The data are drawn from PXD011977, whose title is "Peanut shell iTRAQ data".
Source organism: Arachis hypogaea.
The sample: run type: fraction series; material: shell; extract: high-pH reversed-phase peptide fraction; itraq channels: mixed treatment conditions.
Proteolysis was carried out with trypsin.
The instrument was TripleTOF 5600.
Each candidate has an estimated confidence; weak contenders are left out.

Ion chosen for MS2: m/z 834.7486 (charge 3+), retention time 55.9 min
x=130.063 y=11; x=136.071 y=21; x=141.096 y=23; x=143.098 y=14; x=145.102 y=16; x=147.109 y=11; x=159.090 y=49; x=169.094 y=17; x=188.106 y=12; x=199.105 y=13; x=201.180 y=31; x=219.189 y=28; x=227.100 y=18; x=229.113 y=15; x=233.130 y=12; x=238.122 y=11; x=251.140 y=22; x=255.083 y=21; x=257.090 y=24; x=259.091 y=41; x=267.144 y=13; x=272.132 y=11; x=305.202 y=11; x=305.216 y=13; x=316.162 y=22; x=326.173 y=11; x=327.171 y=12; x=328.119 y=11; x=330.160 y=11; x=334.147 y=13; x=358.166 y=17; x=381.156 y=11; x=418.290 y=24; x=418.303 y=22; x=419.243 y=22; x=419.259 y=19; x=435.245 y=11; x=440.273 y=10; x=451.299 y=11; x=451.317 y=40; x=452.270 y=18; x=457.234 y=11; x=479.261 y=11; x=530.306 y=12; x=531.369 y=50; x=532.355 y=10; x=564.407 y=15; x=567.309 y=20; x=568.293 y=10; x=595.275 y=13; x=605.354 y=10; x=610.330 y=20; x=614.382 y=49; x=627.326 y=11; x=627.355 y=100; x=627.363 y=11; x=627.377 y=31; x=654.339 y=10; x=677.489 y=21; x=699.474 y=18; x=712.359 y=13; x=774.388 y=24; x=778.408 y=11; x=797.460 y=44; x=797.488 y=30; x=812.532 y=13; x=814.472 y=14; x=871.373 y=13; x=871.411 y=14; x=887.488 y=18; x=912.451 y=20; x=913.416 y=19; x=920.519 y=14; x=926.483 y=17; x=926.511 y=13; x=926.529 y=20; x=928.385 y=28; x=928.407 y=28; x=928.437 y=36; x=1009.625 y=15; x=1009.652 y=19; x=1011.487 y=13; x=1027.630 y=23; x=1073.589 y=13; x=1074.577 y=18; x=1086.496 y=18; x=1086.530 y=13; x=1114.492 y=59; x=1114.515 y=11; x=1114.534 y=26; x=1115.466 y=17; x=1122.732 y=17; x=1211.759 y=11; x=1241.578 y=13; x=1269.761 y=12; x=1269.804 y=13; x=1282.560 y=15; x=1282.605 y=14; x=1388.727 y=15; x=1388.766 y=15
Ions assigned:
mz,ion
530.31,y5
627.36,y6
797.46,y8
926.51,y9
1073.59,y10
1388.73,y13
567.31,b2
654.34,b3
928.41,b6
1114.49,b7
1282.61,b9
272.13,y2-NH3
610.33,y6-NH3
1086.50,a7
159.09,imm W
Potential peptides:
  (itraq8)-FDSGC(cam)GWPAFFEGLPGAINR: 0.90
Calculated monoisotopic mass: 2501.2105 Da | Cleavages seen: 10 of 19 | Neutral mass: 2501.224 Da | Residues the ladder does not order: F1-D2, G4-G6, P8-A9, G13-L14, G16-R20